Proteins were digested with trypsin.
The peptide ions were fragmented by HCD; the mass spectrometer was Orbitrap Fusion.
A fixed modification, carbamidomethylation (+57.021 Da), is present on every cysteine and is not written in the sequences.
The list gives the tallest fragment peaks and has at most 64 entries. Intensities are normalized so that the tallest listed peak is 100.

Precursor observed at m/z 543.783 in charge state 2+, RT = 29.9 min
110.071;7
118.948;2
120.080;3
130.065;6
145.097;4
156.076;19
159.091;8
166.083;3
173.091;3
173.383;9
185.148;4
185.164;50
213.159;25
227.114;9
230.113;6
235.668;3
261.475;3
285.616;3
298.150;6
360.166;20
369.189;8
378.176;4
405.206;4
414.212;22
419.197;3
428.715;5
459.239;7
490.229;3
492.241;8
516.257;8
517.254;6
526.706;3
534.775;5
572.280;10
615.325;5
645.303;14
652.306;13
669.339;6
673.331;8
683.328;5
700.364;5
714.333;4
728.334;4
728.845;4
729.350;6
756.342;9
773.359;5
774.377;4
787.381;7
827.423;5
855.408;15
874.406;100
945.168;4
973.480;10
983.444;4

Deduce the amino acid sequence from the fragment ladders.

From precursor m/z 543.783 and charge 2+, the neutral mass comes to 1085.551 Da.

In the y series, reading runs from the C-terminus and begins at water plus a proton (19.018):
y1 166.083: +147.065 = F
y3 360.166: +194.083 = maybe G + H; order not shown
y4 459.239: +99.073 = V
y6 673.331: +214.092 = maybe D + V; order not shown
y7 787.381: +114.050 = N
y8 874.406: +87.025 = S
y9 973.480: +99.074 = V
Intact peptide (MH+) less the final y ion: 113.08 = L/I

Combined: LVSN[214.092]V[194.083]F. These steps give only the mass of each gap. Mass does not tell L from I, so L stands for either.

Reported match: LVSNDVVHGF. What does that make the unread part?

Gap 214.092 -> DV (214.095)
Gap 194.083 -> HG (194.080)
Calculated mass 1085.551 Da; observed 1085.551 Da.

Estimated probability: 99%
Identified fragments: {"110.071": "imm(H)", "120.080": "imm(F)", "166.083": "y1", "185.164": "a2", "213.159": "b2", "360.166": "y3", "459.239": "y4", "534.775": "prec-H2O 2+", "673.331": "y6", "787.381": "y7", "874.406": "y8", "973.480": "y9"}